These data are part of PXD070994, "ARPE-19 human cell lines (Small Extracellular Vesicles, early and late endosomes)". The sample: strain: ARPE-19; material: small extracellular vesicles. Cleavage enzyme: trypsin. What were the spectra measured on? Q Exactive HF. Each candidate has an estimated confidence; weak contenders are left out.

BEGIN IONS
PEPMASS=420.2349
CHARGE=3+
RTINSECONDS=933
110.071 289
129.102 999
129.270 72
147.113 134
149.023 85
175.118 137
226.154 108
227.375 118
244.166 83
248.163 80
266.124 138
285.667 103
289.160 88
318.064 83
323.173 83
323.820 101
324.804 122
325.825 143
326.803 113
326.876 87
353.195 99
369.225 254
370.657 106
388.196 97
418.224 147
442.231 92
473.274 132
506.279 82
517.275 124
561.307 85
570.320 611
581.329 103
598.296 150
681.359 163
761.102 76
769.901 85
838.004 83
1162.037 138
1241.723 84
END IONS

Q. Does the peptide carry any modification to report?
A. No, none to report.

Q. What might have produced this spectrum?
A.
1) PKPTHQPPQTK | near certain

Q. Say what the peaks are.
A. 110.071 [immonium H]; 129.102 [y(1)-H2O]; 147.113 [y(1)]; 226.154 [b(2)]; 248.163 [y(2)]; 285.667 [y(5)++]; 323.173 [QPP internal]; 418.224 [y(7)++]; 473.274 [y(4)]; 506.279 [b(9)++]; 517.275 [y(9)++]; 561.307 [b(5)]; 570.320 [y(5)]; 581.329 [y(10)++]; 681.359 [y(6)-NH3]

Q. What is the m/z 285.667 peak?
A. That's y(5)++ at m/z 285.667, in other words the last 5 residues (PPQTK), charge 2+.

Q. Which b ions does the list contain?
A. b2, b5 and b9.